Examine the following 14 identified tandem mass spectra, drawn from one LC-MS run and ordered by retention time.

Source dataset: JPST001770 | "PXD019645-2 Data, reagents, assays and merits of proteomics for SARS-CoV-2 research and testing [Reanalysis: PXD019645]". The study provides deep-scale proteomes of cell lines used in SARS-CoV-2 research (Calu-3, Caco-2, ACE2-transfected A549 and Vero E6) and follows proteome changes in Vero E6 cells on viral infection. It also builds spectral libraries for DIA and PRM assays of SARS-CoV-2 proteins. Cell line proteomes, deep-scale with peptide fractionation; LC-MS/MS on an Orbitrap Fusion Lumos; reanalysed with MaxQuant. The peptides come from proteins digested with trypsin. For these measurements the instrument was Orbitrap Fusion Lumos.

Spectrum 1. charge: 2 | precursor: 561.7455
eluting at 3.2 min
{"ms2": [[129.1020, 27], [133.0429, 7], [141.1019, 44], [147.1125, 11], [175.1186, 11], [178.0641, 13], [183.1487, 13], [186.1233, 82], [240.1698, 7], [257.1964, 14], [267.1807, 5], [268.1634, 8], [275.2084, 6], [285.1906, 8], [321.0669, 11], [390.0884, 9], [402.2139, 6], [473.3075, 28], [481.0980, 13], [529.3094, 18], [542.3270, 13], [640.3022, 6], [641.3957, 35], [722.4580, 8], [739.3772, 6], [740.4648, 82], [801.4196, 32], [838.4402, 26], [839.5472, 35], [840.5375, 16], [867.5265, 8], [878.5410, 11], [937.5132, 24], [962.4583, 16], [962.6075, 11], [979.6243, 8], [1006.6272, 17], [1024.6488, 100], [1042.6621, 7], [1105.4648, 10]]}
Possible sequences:
* C[+57.0215]C[+57.0215]C[+57.0215]IKPER: highly likely, 90%
Intensity explained: 9%
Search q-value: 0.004
Measured neutral mass: 1121.476 Da
What each peak is: 175.1186 -> y1; 529.3094 -> y4; 962.4583 -> y7; 321.0669 -> b2; 481.0980 -> b3; 133.0429 -> a1

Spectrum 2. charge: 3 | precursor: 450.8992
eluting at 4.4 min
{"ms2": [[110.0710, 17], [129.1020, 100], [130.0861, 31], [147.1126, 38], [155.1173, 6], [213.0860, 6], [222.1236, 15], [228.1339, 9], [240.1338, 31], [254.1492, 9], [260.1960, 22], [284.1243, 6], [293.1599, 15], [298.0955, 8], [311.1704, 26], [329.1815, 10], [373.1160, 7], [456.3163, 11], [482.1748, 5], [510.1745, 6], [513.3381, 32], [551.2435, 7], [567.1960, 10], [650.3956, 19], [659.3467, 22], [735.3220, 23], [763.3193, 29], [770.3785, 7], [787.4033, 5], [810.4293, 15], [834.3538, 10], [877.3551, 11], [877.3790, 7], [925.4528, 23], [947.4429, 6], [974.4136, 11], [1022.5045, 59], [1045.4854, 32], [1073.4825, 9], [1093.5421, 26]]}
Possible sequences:
* EKAPDC[+57.0215]HGPVLK: almost certain, 99%
Intensity explained: 73%
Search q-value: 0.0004
Measured neutral mass: 1349.676 Da
What each peak is: 147.1126 -> y1; 260.1960 -> y2; 456.3163 -> y4; 513.3381 -> y5; 650.3956 -> y6; 810.4293 -> y7; 925.4528 -> y8; 1022.5045 -> y9; 1093.5421 -> y10; 329.1815 -> b3; 129.1020 -> y1-H2O; 130.0861 -> y1-NH3; 240.1338 -> b2-H2O; 311.1704 -> b3-H2O; 877.3551 -> b8-H2O; 974.4136 -> b9-H2O; 1073.4825 -> b10-H2O; 213.0860 -> internal-PD; 254.1492 -> internal-GPV; 284.1243 -> internal-APD; 298.0955 -> internal-C[+57.0215]H; 373.1160 -> internal-PDC[+57.0215]; 510.1745 -> internal-PDC[+57.0215]H; 567.1960 -> internal-PDC[+57.0215]HG; 110.0710 -> immonium H

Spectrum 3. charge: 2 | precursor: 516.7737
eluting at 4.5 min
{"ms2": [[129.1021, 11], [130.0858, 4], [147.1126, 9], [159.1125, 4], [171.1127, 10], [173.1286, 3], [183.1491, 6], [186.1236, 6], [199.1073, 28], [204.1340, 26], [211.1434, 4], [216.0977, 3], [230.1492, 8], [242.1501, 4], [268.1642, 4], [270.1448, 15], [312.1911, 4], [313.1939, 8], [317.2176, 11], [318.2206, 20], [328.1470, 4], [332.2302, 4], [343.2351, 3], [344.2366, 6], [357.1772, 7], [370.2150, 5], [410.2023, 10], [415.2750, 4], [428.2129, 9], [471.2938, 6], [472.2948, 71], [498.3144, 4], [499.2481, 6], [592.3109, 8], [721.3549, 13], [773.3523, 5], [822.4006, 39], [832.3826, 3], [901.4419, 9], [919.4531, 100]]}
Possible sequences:
* LPTEMEGKK: highly likely, 95%
Intensity explained: 43%
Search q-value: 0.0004
Measured neutral mass: 1031.533 Da
What each peak is: 147.1126 -> y1; 332.2302 -> y3; 592.3109 -> y5; 721.3549 -> y6; 822.4006 -> y7; 919.4531 -> y8; 211.1434 -> b2; 312.1911 -> b3; 129.1021 -> y1-H2O; 130.0858 -> y1-NH3; 901.4419 -> y8-H2O; 183.1491 -> a2; 328.1470 -> internal-PTE

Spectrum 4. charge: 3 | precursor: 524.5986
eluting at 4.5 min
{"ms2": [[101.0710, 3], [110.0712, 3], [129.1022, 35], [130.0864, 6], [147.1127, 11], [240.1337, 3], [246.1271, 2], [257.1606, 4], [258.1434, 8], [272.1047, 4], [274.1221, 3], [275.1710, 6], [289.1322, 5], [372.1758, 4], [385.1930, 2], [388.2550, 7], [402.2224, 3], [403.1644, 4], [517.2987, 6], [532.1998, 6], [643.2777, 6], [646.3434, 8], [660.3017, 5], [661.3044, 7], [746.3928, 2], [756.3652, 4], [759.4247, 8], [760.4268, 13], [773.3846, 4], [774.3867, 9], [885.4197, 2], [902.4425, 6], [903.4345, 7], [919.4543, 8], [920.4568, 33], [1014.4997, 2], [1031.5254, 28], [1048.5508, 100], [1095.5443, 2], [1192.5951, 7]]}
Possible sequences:
* ELHPPATSHEAPGTK: highly likely, 90%
Intensity explained: 17%
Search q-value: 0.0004
Measured neutral mass: 1570.774 Da
What each peak is: 147.1127 -> y1; 1095.5443 -> y11; 1192.5951 -> y12; 746.3928 -> b7; 129.1022 -> y1-H2O; 130.0864 -> y1-NH3; 110.0712 -> immonium H

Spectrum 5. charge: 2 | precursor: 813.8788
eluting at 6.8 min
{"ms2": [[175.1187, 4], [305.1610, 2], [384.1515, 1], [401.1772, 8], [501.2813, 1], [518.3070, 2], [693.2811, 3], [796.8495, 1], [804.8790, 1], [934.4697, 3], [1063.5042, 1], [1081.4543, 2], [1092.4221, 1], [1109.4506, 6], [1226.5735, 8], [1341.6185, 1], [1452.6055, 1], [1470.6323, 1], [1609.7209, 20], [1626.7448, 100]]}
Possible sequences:
* REDYESQSNPVFR: almost certain, 99%
Intensity explained: 87%
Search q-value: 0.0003
Measured neutral mass: 1625.743 Da
What each peak is: 175.1187 -> y1; 518.3070 -> y4; 934.4697 -> y8; 1063.5042 -> y9; 1226.5735 -> y10; 1341.6185 -> y11; 1470.6323 -> y12; 401.1772 -> b3; 693.2811 -> b5; 1109.4506 -> b9; 305.1610 -> y2-NH3; 501.2813 -> y4-NH3; 384.1515 -> b3-NH3; 1092.4221 -> b9-NH3; 1081.4543 -> a9; 804.8790 -> prec-H2O++; 1626.7448 -> prec

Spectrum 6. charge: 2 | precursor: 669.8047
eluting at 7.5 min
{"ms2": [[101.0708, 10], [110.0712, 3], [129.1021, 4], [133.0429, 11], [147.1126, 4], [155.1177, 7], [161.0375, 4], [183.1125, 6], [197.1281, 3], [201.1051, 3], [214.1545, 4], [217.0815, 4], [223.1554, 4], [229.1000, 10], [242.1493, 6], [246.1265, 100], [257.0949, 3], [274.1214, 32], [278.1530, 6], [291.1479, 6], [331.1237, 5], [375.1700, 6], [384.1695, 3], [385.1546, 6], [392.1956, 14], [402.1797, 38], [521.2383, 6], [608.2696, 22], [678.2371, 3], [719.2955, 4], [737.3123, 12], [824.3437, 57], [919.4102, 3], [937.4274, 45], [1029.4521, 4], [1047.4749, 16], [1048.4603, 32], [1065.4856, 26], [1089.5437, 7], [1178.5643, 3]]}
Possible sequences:
* C[+57.0215]LQLSESENMK: almost certain, 99%
Intensity explained: 88%
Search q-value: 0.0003
Measured neutral mass: 1337.595 Da
What each peak is: 147.1126 -> y1; 278.1530 -> y2; 392.1956 -> y3; 521.2383 -> y4; 608.2696 -> y5; 737.3123 -> y6; 824.3437 -> y7; 937.4274 -> y8; 1065.4856 -> y9; 1178.5643 -> y10; 274.1214 -> b2; 402.1797 -> b3; 129.1021 -> y1-H2O; 375.1700 -> y3-NH3; 719.2955 -> y6-H2O; 919.4102 -> y8-H2O; 1047.4749 -> y9-H2O; 1048.4603 -> y9-NH3; 384.1695 -> b3-H2O; 385.1546 -> b3-NH3; 133.0429 -> a1; 246.1265 -> a2; 214.1545 -> internal-LQ-CO; 217.0815 -> internal-SE; 242.1493 -> internal-LQ; 331.1237 -> internal-SEN; 101.0708 -> immonium Q

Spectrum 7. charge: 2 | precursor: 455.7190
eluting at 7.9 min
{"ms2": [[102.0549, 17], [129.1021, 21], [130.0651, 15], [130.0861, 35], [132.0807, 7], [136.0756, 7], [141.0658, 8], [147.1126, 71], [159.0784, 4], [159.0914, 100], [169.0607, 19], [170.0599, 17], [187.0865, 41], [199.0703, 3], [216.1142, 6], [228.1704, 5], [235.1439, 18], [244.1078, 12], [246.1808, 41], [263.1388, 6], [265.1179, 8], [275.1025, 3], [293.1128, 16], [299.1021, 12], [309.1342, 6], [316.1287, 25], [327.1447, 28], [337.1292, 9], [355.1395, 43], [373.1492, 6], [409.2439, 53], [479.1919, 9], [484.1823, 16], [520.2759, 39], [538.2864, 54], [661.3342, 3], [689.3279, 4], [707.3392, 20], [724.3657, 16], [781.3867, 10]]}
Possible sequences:
* EGWEYVK: almost certain, 99%
Intensity explained: 82%
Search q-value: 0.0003
Measured neutral mass: 909.423 Da
What each peak is: 147.1126 -> y1; 246.1808 -> y2; 409.2439 -> y3; 538.2864 -> y4; 724.3657 -> y5; 781.3867 -> y6; 373.1492 -> b3; 129.1021 -> y1-H2O; 130.0861 -> y1-NH3; 228.1704 -> y2-H2O; 520.2759 -> y4-H2O; 707.3392 -> y5-NH3; 169.0607 -> b2-H2O; 355.1395 -> b3-H2O; 484.1823 -> b4-H2O; 102.0549 -> a1; 159.0784 -> a2; 216.1142 -> internal-GW-CO; 235.1439 -> internal-YV-CO; 244.1078 -> internal-GW; 263.1388 -> internal-YV; 265.1179 -> internal-EY-CO; 275.1025 -> internal-EY-H2O; 293.1128 -> internal-EY; 316.1287 -> internal-WE; 479.1919 -> internal-WEY; 136.0756 -> immonium Y; 159.0914 -> immonium W

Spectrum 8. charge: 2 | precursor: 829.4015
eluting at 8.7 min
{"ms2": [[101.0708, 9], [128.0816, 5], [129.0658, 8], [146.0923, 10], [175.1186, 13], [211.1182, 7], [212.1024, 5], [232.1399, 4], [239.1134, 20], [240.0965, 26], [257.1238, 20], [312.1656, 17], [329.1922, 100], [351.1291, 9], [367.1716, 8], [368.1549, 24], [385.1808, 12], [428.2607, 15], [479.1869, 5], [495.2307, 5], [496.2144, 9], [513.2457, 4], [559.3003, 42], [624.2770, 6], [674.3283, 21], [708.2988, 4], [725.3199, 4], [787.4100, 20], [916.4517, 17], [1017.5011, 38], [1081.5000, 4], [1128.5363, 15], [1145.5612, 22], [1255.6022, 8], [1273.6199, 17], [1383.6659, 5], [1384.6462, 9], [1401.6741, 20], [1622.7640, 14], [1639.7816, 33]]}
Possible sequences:
* QQQQQTELDMVPGR: almost certain, 99%
Intensity explained: 83%
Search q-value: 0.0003
Measured neutral mass: 1656.788 Da
What each peak is: 175.1186 -> y1; 232.1399 -> y2; 329.1922 -> y3; 428.2607 -> y4; 559.3003 -> y5; 674.3283 -> y6; 787.4100 -> y7; 916.4517 -> y8; 1017.5011 -> y9; 1145.5612 -> y10; 1273.6199 -> y11; 1401.6741 -> y12; 257.1238 -> b2; 385.1808 -> b3; 513.2457 -> b4; 312.1656 -> y3-NH3; 1128.5363 -> y10-NH3; 1255.6022 -> y11-H2O; 1383.6659 -> y12-H2O; 1384.6462 -> y12-NH3; 239.1134 -> b2-H2O; 240.0965 -> b2-NH3; 367.1716 -> b3-H2O; 368.1549 -> b3-NH3; 495.2307 -> b4-H2O; 496.2144 -> b4-NH3; 624.2770 -> b5-NH3; 725.3199 -> b6-NH3; 101.0708 -> a1

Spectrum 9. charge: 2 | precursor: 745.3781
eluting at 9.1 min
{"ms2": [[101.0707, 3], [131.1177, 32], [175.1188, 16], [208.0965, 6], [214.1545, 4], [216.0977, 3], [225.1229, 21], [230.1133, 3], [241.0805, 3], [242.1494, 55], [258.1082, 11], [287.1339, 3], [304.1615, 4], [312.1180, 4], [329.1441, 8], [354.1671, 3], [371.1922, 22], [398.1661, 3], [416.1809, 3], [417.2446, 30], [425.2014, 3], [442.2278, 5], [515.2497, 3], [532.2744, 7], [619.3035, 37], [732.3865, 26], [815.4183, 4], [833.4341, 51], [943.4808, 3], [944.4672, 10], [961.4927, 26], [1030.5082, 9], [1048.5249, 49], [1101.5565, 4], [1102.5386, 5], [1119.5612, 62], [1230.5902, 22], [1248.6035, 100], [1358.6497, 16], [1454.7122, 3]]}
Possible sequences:
* LQEASQTISDLER: almost certain, 99%
Intensity explained: 92%
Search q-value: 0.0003
Measured neutral mass: 1488.742 Da
What each peak is: 175.1188 -> y1; 304.1615 -> y2; 417.2446 -> y3; 532.2744 -> y4; 619.3035 -> y5; 732.3865 -> y6; 833.4341 -> y7; 961.4927 -> y8; 1048.5249 -> y9; 1119.5612 -> y10; 1248.6035 -> y11; 242.1494 -> b2; 371.1922 -> b3; 442.2278 -> b4; 287.1339 -> y2-NH3; 515.2497 -> y4-NH3; 815.4183 -> y7-H2O; 943.4808 -> y8-H2O; 944.4672 -> y8-NH3; 1030.5082 -> y9-H2O; 1101.5565 -> y10-H2O; 1102.5386 -> y10-NH3; 1230.5902 -> y11-H2O; 1358.6497 -> y12-H2O; 225.1229 -> b2-NH3; 354.1671 -> b3-NH3; 425.2014 -> b4-NH3; 214.1545 -> a2; 216.0977 -> internal-SQ; 230.1133 -> internal-QT; 258.1082 -> internal-QE; 329.1441 -> internal-QEA; 101.0707 -> immonium Q

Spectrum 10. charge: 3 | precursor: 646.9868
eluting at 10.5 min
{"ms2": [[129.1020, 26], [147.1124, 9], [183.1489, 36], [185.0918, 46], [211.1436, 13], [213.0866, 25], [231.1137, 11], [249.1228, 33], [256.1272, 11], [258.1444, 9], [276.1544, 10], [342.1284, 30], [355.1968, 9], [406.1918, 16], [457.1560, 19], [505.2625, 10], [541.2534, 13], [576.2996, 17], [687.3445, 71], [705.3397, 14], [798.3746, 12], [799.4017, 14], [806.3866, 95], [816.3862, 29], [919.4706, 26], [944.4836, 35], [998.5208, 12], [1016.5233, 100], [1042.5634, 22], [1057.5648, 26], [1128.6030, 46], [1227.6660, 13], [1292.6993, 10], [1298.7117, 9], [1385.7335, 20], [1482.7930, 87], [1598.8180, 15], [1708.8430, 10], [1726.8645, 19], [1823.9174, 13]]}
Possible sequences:
* DPEDPSAVALKEPWQEK: almost certain, 99%
Intensity explained: 56%
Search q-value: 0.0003
Measured neutral mass: 1937.939 Da
What each peak is: 147.1124 -> y1; 276.1544 -> y2; 687.3445 -> y5; 816.3862 -> y6; 944.4836 -> y7; 1057.5648 -> y8; 1128.6030 -> y9; 1227.6660 -> y10; 1298.7117 -> y11; 1385.7335 -> y12; 1482.7930 -> y13; 1726.8645 -> y15; 1823.9174 -> y16; 213.0866 -> b2; 342.1284 -> b3; 457.1560 -> b4; 129.1020 -> y1-H2O; 258.1444 -> y2-H2O; 798.3746 -> y6-H2O; 1708.8430 -> y15-H2O; 185.0918 -> a2; 256.1272 -> internal-PSA; 355.1968 -> internal-KEP

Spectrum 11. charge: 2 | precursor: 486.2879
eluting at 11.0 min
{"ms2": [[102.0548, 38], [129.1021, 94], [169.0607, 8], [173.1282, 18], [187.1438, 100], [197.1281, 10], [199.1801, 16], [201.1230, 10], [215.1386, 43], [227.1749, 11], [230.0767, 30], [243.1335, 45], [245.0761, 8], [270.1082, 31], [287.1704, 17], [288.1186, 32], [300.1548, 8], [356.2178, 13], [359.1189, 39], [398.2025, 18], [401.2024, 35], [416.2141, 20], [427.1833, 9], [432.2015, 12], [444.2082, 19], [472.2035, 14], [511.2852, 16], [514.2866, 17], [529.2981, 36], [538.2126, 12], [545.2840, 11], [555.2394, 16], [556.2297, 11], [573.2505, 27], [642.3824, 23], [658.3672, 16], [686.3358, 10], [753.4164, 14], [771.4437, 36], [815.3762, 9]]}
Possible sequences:
* TVLLLPC[+57.0215]R: highly likely, 90%
Intensity explained: 11%
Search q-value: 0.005
Measured neutral mass: 970.561 Da
What each peak is: 432.2015 -> y3; 545.2840 -> y4; 658.3672 -> y5; 771.4437 -> y6; 201.1230 -> b2; 173.1282 -> a2

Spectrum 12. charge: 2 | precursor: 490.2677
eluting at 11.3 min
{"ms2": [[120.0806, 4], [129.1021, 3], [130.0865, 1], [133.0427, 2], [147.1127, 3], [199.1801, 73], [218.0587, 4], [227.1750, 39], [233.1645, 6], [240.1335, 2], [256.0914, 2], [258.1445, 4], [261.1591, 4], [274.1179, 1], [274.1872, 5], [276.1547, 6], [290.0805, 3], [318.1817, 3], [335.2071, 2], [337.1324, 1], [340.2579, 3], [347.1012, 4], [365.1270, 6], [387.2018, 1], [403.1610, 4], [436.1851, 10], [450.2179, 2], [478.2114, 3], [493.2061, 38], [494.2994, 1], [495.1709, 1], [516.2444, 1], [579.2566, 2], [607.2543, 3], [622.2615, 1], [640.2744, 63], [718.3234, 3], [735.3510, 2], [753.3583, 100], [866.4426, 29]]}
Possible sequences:
* ILLFGC[+57.0215]EK: almost certain, 99%
Intensity explained: 93%
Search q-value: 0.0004
Measured neutral mass: 978.521 Da
What each peak is: 147.1127 -> y1; 276.1547 -> y2; 436.1851 -> y3; 493.2061 -> y4; 640.2744 -> y5; 753.3583 -> y6; 866.4426 -> y7; 227.1750 -> b2; 340.2579 -> b3; 129.1021 -> y1-H2O; 130.0865 -> y1-NH3; 258.1445 -> y2-H2O; 622.2615 -> y5-H2O; 735.3510 -> y6-H2O; 199.1801 -> a2; 218.0587 -> internal-GC[+57.0215]; 233.1645 -> internal-LF-CO; 261.1591 -> internal-LF; 290.0805 -> internal-C[+57.0215]E; 318.1817 -> internal-LFG; 347.1012 -> internal-GC[+57.0215]E; 365.1270 -> internal-FGC[+57.0215]; 478.2114 -> internal-LFGC[+57.0215]; 120.0806 -> immonium F; 133.0427 -> immonium C(cam)

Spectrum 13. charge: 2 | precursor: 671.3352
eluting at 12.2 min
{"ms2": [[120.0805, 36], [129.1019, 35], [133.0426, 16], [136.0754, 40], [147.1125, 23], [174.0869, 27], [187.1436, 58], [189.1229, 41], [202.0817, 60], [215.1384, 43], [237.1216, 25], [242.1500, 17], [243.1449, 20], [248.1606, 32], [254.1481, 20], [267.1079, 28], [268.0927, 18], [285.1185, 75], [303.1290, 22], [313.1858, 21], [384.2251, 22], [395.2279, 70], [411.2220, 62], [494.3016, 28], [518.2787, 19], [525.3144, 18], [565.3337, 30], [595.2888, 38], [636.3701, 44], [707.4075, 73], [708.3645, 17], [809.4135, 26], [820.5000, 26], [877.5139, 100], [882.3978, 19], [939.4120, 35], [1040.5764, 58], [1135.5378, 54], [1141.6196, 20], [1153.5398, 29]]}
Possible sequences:
* NKFQC[+57.0215]GFGLTIG: highly likely, 90%
Intensity explained: 19%
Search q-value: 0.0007
Measured neutral mass: 1340.656 Da
What each peak is: 189.1229 -> y2; 243.1449 -> b2; 518.2787 -> b4; 882.3978 -> b7; 939.4120 -> b8; 1153.5398 -> b10; 1135.5378 -> b10-H2O; 120.0805 -> immonium F; 133.0426 -> immonium C(cam)

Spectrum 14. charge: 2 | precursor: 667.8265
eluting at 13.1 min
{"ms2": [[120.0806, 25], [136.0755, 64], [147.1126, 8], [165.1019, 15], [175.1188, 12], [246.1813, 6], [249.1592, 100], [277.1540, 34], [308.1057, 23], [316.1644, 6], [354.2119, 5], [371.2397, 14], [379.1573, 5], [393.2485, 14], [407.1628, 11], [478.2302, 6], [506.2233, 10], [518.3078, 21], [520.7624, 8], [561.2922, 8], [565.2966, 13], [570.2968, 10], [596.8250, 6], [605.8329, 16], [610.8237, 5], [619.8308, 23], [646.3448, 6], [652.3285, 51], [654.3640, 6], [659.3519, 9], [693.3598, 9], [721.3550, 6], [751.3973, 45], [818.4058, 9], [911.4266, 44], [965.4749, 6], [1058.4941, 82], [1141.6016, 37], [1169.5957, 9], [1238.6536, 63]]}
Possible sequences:
* YIFC[+57.0215]VSGDFVK: almost certain, 99%
Intensity explained: 60%
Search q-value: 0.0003
Measured neutral mass: 1333.638 Da
What each peak is: 147.1126 -> y1; 246.1813 -> y2; 393.2485 -> y3; 565.2966 -> y5; 652.3285 -> y6; 751.3973 -> y7; 911.4266 -> y8; 1058.4941 -> y9; 277.1540 -> b2; 249.1592 -> a2; 308.1057 -> internal-FC[+57.0215]; 120.0806 -> immonium F; 136.0755 -> immonium Y